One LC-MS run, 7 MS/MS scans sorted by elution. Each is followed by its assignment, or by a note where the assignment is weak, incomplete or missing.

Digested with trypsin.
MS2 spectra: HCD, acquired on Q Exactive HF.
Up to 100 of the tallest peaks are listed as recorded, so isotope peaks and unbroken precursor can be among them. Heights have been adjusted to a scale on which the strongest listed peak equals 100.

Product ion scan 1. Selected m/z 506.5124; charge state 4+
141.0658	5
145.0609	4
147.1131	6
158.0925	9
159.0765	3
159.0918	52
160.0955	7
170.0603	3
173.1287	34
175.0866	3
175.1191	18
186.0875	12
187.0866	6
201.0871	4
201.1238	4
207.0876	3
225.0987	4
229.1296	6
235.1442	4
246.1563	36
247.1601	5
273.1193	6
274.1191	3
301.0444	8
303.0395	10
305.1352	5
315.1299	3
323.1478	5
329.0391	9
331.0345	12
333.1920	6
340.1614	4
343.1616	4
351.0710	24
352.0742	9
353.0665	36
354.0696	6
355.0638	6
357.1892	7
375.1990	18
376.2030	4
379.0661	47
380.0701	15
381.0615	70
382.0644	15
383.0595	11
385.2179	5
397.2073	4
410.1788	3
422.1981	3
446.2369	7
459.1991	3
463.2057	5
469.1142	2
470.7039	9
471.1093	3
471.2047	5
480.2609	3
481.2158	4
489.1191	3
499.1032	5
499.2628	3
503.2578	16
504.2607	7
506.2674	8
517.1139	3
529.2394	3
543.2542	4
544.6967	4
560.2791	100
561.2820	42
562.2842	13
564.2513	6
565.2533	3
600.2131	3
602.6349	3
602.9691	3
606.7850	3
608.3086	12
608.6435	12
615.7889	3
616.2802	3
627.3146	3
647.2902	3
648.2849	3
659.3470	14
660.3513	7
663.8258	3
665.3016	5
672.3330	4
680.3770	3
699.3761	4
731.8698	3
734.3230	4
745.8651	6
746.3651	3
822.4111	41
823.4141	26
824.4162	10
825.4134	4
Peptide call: TVLRN(+0.98)NAGGHANHSLFWK (70%) / TVLRNN(+0.98)AGGHANHSLFWK (10%)
Marked peaks under the best match:
m/z 147.1131: y1
m/z 333.1920: y2
m/z 480.2609: y3
m/z 680.3770: y5
m/z 627.3146: y11(2+)
m/z 608.3086: y16(3+)
m/z 201.1238: b2
m/z 699.3761: b6
m/z 672.3330: b13(2+)
m/z 173.1287: a2
m/z 159.0918: W immonium
m/z 160.0955: W immonium isotope
m/z 608.6435: y16(3+) isotope

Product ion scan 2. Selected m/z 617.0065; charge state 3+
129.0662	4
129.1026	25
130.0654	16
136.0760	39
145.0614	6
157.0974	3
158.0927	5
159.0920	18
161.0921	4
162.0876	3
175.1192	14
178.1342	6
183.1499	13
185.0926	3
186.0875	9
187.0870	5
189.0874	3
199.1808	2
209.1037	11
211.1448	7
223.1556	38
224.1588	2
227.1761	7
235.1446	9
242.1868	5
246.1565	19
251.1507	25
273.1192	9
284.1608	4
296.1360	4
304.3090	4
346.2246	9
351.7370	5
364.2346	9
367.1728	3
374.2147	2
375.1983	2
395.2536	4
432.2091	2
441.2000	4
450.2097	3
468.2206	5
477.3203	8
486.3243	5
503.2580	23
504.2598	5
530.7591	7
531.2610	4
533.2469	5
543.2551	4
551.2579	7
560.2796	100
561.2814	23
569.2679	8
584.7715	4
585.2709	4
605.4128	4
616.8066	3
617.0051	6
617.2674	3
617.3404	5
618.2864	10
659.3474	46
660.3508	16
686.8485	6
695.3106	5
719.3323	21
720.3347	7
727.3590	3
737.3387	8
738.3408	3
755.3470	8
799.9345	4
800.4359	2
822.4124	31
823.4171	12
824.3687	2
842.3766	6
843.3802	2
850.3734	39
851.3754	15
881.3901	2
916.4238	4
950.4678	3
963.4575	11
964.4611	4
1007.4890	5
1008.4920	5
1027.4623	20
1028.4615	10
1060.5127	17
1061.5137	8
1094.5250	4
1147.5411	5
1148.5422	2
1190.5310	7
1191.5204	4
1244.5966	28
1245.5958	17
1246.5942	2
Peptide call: HILLKPSPIMTDQQ(+0.98)AR (55%) / HILLKPSPIMTDQ(+0.98)QAR (40%)
Marked peaks under the best match:
m/z 175.1192: y1
m/z 246.1565: y2
m/z 375.1983: y3
m/z 503.2580: y4
m/z 719.3323: y6
m/z 850.3734: y7
m/z 963.4575: y8
m/z 1060.5127: y9
m/z 530.7591: y9(2+)
m/z 1147.5411: y10
m/z 1244.5966: y11
m/z 686.8485: y12(2+)
m/z 799.9345: y14(2+)
m/z 251.1507: b2
m/z 364.2346: b3
m/z 477.3203: b4
m/z 605.4128: b5
m/z 351.7370: b6(2+)
m/z 395.2536: b7(2+)
m/z 158.0927: y1-NH3
m/z 346.2246: b3-H2O
m/z 223.1556: a2
m/z 617.0051: parent(3+)
m/z 224.1588: a2 isotope
m/z 504.2598: y4 isotope
m/z 531.2610: y9(2+) isotope
m/z 617.3404: parent(3+) isotope
m/z 720.3347: y6 isotope
m/z 800.4359: y14(2+) isotope
m/z 851.3754: y7 isotope
m/z 964.4611: y8 isotope
m/z 1061.5137: y9 isotope
m/z 1148.5422: y10 isotope
m/z 1245.5958: y11 isotope
m/z 1246.5942: y11 2nd isotope

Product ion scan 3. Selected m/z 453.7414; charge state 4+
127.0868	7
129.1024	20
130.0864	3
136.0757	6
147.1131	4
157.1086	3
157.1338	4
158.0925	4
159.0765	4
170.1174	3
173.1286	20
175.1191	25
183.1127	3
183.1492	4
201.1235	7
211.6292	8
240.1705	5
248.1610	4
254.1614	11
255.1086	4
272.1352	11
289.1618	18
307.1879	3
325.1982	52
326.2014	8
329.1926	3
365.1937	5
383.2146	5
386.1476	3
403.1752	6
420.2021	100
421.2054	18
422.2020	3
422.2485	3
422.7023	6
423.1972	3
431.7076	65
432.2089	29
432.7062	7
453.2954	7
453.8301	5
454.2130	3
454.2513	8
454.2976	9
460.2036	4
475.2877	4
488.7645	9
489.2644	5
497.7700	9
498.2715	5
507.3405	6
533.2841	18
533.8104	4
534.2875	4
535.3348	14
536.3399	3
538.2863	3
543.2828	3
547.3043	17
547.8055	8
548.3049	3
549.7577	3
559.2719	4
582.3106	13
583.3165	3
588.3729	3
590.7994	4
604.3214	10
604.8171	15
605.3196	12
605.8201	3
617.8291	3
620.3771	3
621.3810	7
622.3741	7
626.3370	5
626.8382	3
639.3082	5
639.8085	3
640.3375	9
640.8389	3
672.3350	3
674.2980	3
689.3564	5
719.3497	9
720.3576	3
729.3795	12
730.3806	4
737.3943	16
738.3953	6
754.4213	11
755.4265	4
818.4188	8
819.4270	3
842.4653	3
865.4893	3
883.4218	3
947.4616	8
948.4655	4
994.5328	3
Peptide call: RPAPISDKEVDAIMNR (99%)
Molecular formula: C76H130N24O25S
Specificity: one end was not made by the enzyme
Marked peaks:
m/z 175.1191: y1
m/z 289.1618: y2
m/z 420.2021: y3
m/z 533.2841: y4
m/z 604.3214: y5
m/z 719.3497: y6
m/z 818.4188: y7
m/z 947.4616: y8
m/z 538.2863: y9(2+)
m/z 639.3082: y11(2+)
m/z 254.1614: b2
m/z 325.1982: b3
m/z 422.2485: b4
m/z 211.6292: b4(2+)
m/z 535.3348: b5
m/z 737.3943: b7
m/z 865.4893: b8
m/z 994.5328: b9
m/z 497.7700: b9(2+)
m/z 547.3043: b10(2+)
m/z 604.8171: b11(2+)
m/z 640.3375: b12(2+)
m/z 157.1086: y1-H2O
m/z 158.0925: y1-NH3
m/z 272.1352: y2-NH3
m/z 403.1752: y3-NH3
m/z 307.1879: b3-H2O
m/z 488.7645: b9-H2O(2+)
m/z 507.3405: a5
m/z 173.1286: internal IS-CO
m/z 183.1127: internal IS-H2O
m/z 201.1235: internal IS
m/z 460.2036: internal SDKE
m/z 326.2014: b3 isotope
m/z 421.2054: y3 isotope
m/z 489.2644: b9-H2O(2+) isotope
m/z 498.2715: b9(2+) isotope
m/z 534.2875: y4 isotope
m/z 536.3399: b5 isotope
m/z 547.8055: b10(2+) isotope
m/z 548.3049: b10(2+) 2nd isotope
m/z 605.3196: b11(2+) isotope
m/z 605.8201: b11(2+) 2nd isotope
m/z 639.8085: y11(2+) isotope
m/z 640.8389: b12(2+) isotope
m/z 720.3576: y6 isotope
m/z 738.3953: b7 isotope
m/z 819.4270: y7 isotope
m/z 948.4655: y8 isotope

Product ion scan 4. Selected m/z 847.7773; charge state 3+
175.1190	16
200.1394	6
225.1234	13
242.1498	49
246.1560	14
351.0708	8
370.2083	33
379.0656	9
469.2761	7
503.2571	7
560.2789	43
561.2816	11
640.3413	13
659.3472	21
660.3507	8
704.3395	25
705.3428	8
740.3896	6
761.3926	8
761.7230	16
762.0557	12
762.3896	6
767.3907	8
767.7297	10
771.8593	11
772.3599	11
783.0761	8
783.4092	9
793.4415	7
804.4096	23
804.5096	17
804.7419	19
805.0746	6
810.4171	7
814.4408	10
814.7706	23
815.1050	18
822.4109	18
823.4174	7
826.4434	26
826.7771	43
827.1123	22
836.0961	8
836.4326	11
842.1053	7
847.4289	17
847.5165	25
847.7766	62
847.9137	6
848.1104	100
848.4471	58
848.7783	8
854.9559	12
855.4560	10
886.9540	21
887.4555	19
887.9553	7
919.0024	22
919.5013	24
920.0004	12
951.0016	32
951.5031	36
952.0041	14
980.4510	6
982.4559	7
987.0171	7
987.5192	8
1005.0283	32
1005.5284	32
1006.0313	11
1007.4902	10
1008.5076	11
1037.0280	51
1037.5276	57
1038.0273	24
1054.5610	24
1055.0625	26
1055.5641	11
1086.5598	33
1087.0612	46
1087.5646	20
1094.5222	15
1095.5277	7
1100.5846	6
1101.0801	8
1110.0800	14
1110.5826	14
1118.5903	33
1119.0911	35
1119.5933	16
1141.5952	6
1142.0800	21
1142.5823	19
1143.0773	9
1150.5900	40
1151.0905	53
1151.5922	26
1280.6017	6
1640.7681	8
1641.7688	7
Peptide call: LQQVGDKPRPK(+100.02)TLFEPGEM(+15.99)VR (65%) / LQQVGDKPRPK(+100.02)TLFEP(+15.99)GEMVR (15%)
Marked peaks under the best match:
m/z 175.1190: y1
m/z 704.3395: y6
m/z 980.4510: y8
m/z 886.9540: y14(2+)
m/z 951.0016: y15(2+)
m/z 1008.5076: y16(2+)
m/z 1037.0280: y17(2+)
m/z 1086.5598: y18(2+)
m/z 1150.5900: y19(2+)
m/z 767.3907: y19(3+)
m/z 242.1498: b2
m/z 370.2083: b3
m/z 469.2761: b4
m/z 640.3413: y6-CH4SO
m/z 854.9559: y14-CH4SO(2+)
m/z 919.0024: y15-CH4SO(2+)
m/z 1005.0283: y17-CH4SO(2+)
m/z 1054.5610: y18-CH4SO(2+)
m/z 1118.5903: y19-CH4SO(2+)
m/z 1142.0800: y19-NH3(2+)
m/z 225.1234: b2-NH3
m/z 826.4434: parent-CH4SO(3+)
m/z 842.1053: parent-NH3(3+)
m/z 847.7766: parent(3+)
m/z 705.3428: y6 isotope
m/z 767.7297: y19(3+) isotope
m/z 826.7771: parent-CH4SO(3+) isotope
m/z 827.1123: parent-CH4SO(3+) 2nd isotope
m/z 848.1104: parent(3+) isotope
m/z 848.4471: parent(3+) 2nd isotope
m/z 848.7783: parent(3+) 3rd isotope
m/z 855.4560: y14-CH4SO(2+) isotope
m/z 887.4555: y14(2+) isotope
m/z 887.9553: y14(2+) 2nd isotope
m/z 919.5013: y15-CH4SO(2+) isotope
m/z 920.0004: y15-CH4SO(2+) 2nd isotope
m/z 951.5031: y15(2+) isotope
m/z 952.0041: y15(2+) 2nd isotope
m/z 1005.5284: y17-CH4SO(2+) isotope
m/z 1006.0313: y17-CH4SO(2+) 2nd isotope
m/z 1037.5276: y17(2+) isotope
m/z 1038.0273: y17(2+) 2nd isotope
m/z 1055.0625: y18-CH4SO(2+) isotope
m/z 1055.5641: y18-CH4SO(2+) 2nd isotope
m/z 1087.0612: y18(2+) isotope
m/z 1087.5646: y18(2+) 2nd isotope
m/z 1119.0911: y19-CH4SO(2+) isotope
m/z 1119.5933: y19-CH4SO(2+) 2nd isotope
m/z 1142.5823: y19-NH3(2+) isotope
m/z 1143.0773: y19-NH3(2+) 2nd isotope
m/z 1151.0905: y19(2+) isotope
m/z 1151.5922: y19(2+) 2nd isotope

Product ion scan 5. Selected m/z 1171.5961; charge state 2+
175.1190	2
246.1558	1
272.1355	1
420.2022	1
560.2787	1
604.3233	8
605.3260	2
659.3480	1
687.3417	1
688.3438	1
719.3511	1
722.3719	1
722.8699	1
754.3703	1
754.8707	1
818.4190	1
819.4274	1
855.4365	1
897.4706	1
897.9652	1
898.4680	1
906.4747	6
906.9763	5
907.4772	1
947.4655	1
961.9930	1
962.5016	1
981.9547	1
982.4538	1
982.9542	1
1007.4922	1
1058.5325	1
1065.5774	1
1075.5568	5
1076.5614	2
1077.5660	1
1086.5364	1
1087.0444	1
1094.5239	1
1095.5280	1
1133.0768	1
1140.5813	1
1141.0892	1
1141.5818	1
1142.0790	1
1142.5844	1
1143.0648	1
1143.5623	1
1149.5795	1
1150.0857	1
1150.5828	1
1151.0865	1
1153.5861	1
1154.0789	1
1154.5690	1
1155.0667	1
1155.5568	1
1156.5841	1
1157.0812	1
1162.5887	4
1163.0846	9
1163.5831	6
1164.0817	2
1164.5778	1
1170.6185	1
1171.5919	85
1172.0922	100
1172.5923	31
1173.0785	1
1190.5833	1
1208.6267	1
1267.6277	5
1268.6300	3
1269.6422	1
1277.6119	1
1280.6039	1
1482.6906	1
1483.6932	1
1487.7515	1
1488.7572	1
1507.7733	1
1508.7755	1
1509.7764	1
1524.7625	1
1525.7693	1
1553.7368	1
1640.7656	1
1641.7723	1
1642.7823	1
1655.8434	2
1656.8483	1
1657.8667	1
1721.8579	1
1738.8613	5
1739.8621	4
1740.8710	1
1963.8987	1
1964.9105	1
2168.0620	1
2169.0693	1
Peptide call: IGGTSDRPAPISDKEVDAIMNR (99%)
Molecular formula: C97H164N30O35S
Specificity: one end was not made by the enzyme
Marked peaks:
m/z 175.1190: y1
m/z 420.2022: y3
m/z 604.3233: y5
m/z 719.3511: y6
m/z 818.4190: y7
m/z 947.4655: y8
m/z 1075.5568: y9
m/z 1190.5833: y10
m/z 1277.6119: y11
m/z 1487.7515: y13
m/z 1655.8434: y15
m/z 906.4747: y16(2+)
m/z 1086.5364: y20(2+)
m/z 687.3417: b7
m/z 855.4365: b9
m/z 1065.5774: b11
m/z 1267.6277: b13
m/z 1524.7625: b15
m/z 1738.8613: b17
m/z 961.9930: b19(2+)
m/z 2168.0620: b21
m/z 272.1355: y2-NH3
m/z 1058.5325: y9-NH3
m/z 897.4706: y16-H2O(2+)
m/z 897.9652: y16-NH3(2+)
m/z 754.3703: b15-NH3(2+)
m/z 659.3480: a7
m/z 1162.5887: parent-H2O(2+)
m/z 1163.0846: parent-NH3(2+)
m/z 1171.5919: parent(2+)
m/z 605.3260: y5 isotope
m/z 688.3438: b7 isotope
m/z 754.8707: b15-NH3(2+) isotope
m/z 819.4274: y7 isotope
m/z 898.4680: y16-NH3(2+) isotope
m/z 906.9763: y16(2+) isotope
m/z 907.4772: y16(2+) 2nd isotope
m/z 962.5016: b19(2+) isotope
m/z 1076.5614: y9 isotope
m/z 1077.5660: y9 2nd isotope
m/z 1087.0444: y20(2+) isotope
m/z 1163.5831: parent-NH3(2+) isotope
m/z 1164.0817: parent-NH3(2+) 2nd isotope
m/z 1164.5778: parent-NH3(2+) 3rd isotope
m/z 1172.0922: parent(2+) isotope
m/z 1172.5923: parent(2+) 2nd isotope
m/z 1268.6300: b13 isotope
m/z 1269.6422: b13 2nd isotope
m/z 1488.7572: y13 isotope
m/z 1525.7693: b15 isotope
m/z 1656.8483: y15 isotope
m/z 1739.8621: b17 isotope
m/z 1740.8710: b17 2nd isotope
m/z 2169.0693: b21 isotope

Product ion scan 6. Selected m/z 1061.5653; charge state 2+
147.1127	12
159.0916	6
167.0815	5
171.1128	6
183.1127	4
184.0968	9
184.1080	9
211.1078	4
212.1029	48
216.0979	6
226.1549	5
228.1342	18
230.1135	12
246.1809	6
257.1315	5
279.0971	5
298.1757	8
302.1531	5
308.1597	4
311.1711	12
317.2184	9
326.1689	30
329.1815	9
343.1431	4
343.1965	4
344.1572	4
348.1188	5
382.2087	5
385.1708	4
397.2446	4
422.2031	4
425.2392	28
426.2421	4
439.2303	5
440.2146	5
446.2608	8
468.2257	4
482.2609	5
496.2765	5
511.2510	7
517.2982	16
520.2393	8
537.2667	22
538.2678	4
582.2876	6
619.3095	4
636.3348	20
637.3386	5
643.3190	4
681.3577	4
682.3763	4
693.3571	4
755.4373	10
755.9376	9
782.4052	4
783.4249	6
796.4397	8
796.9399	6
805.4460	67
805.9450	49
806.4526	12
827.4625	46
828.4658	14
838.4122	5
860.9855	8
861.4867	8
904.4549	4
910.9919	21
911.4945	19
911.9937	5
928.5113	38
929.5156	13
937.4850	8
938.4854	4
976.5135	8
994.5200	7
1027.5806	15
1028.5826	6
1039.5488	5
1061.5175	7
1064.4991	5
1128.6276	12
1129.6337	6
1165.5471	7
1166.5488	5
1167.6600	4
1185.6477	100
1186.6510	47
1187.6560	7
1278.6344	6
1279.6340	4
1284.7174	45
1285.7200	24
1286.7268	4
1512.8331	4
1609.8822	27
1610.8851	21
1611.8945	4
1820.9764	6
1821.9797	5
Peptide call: GLMPNPK(+100.02)VGTVTPNVAEAVK (90%)
Molecular formula: C93H156N24O30S
Marked peaks:
m/z 147.1127: y1
m/z 246.1809: y2
m/z 317.2184: y3
m/z 446.2608: y4
m/z 517.2982: y5
m/z 827.4625: y8
m/z 928.5113: y9
m/z 1027.5806: y10
m/z 1128.6276: y11
m/z 1185.6477: y12
m/z 1284.7174: y13
m/z 1512.8331: y14
m/z 1609.8822: y15
m/z 805.4460: y15(2+)
m/z 1820.9764: y17
m/z 910.9919: y17(2+)
m/z 976.5135: y18(2+)
m/z 171.1128: b2
m/z 302.1531: b3
m/z 838.4122: b7
m/z 937.4850: b8
m/z 796.4397: y15-H2O(2+)
m/z 1278.6344: b12-NH3
m/z 184.1080: internal PN-CO
m/z 212.1029: internal PN
m/z 298.1757: internal VTP
m/z 311.1711: internal PNV
m/z 326.1689: internal PK(+100.02)
m/z 343.1431: internal MPN
m/z 382.2087: internal PNVA
m/z 425.2392: internal PK(+100.02)V
m/z 440.2146: internal NPK(+100.02)
m/z 482.2609: internal PK(+100.02)VG
m/z 511.2510: internal PNVAE
m/z 537.2667: internal PNPK(+100.02)
m/z 582.2876: internal PNVAEA
m/z 636.3348: internal PNPK(+100.02)V
m/z 682.3763: internal PK(+100.02)VGTV
m/z 693.3571: internal PNPK(+100.02)VG
m/z 426.2421: internal PK(+100.02)V isotope
m/z 538.2678: internal PNPK(+100.02) isotope
m/z 637.3386: internal PNPK(+100.02)V isotope
m/z 796.9399: y15-H2O(2+) isotope
m/z 805.9450: y15(2+) isotope
m/z 806.4526: y15(2+) 2nd isotope
m/z 828.4658: y8 isotope
m/z 911.4945: y17(2+) isotope
m/z 911.9937: y17(2+) 2nd isotope
m/z 929.5156: y9 isotope
m/z 938.4854: b8 isotope
m/z 1028.5826: y10 isotope
m/z 1129.6337: y11 isotope
m/z 1186.6510: y12 isotope
m/z 1187.6560: y12 2nd isotope
m/z 1279.6340: b12-NH3 isotope
m/z 1285.7200: y13 isotope
m/z 1286.7268: y13 2nd isotope
m/z 1610.8851: y15 isotope
m/z 1611.8945: y15 2nd isotope
m/z 1821.9797: y17 isotope

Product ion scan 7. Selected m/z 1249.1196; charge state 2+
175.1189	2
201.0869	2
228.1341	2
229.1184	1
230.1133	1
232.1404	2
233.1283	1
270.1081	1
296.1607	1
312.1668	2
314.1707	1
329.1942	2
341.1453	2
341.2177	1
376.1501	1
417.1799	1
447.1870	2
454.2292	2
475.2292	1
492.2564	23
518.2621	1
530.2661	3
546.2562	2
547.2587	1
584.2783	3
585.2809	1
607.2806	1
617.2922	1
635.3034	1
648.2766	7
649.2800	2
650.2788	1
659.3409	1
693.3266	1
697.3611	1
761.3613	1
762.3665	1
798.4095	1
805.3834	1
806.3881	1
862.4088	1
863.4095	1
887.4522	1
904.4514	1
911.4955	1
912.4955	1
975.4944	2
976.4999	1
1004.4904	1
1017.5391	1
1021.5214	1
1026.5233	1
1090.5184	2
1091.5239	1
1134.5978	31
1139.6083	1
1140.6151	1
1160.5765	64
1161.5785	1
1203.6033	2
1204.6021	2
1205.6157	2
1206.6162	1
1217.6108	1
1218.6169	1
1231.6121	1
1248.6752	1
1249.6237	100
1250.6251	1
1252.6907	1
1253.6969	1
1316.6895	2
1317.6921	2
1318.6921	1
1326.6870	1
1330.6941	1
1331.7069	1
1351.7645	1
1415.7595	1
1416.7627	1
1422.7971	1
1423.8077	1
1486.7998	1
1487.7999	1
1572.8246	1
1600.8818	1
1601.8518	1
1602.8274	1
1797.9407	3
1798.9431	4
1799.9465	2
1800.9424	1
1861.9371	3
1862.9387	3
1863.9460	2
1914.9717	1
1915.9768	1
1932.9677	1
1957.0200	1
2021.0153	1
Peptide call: EALYSAPYDAVILDLTLPGM(+15.99)DGR as its M+1 isotope (75%) / EALYSAPYDAVILDLTLP(+15.99)GMDGR as its M+1 isotope (20%)
Marked peaks under the best match:
m/z 175.1189: y1
m/z 232.1404: y2
m/z 648.2766: y6
m/z 761.3613: y7
m/z 862.4088: y8
m/z 975.4944: y9
m/z 1090.5184: y10
m/z 1203.6033: y11
m/z 1316.6895: y12
m/z 1415.7595: y13
m/z 1486.7998: y14
m/z 1861.9371: y17
m/z 1932.9677: y18
m/z 201.0869: b2
m/z 314.1707: b3
m/z 635.3034: b6
m/z 584.2783: y6-CH4SO
m/z 697.3611: y7-CH4SO
m/z 798.4095: y8-CH4SO
m/z 911.4955: y9-CH4SO
m/z 1026.5233: y10-CH4SO
m/z 1139.6083: y11-CH4SO
m/z 1252.6907: y12-CH4SO
m/z 1351.7645: y13-CH4SO
m/z 1422.7971: y14-CH4SO
m/z 1797.9407: y17-CH4SO
m/z 1914.9717: y18-H2O
m/z 296.1607: b3-H2O
m/z 546.2562: b5-H2O
m/z 617.2922: b6-H2O
m/z 547.2587: b5-H2O isotope
m/z 585.2809: y6-CH4SO isotope
m/z 649.2800: y6 isotope
m/z 650.2788: y6 2nd isotope
m/z 762.3665: y7 isotope
m/z 863.4095: y8 isotope
m/z 912.4955: y9-CH4SO isotope
m/z 976.4999: y9 isotope
m/z 1091.5239: y10 isotope
m/z 1140.6151: y11-CH4SO isotope
m/z 1204.6021: y11 isotope
m/z 1205.6157: y11 2nd isotope
m/z 1206.6162: y11 3rd isotope
m/z 1253.6969: y12-CH4SO isotope
m/z 1317.6921: y12 isotope
m/z 1318.6921: y12 2nd isotope
m/z 1416.7627: y13 isotope
m/z 1423.8077: y14-CH4SO isotope
m/z 1487.7999: y14 isotope
m/z 1798.9431: y17-CH4SO isotope
m/z 1799.9465: y17-CH4SO 2nd isotope
m/z 1800.9424: y17-CH4SO 3rd isotope
m/z 1862.9387: y17 isotope
m/z 1863.9460: y17 2nd isotope
m/z 1915.9768: y18-H2O isotope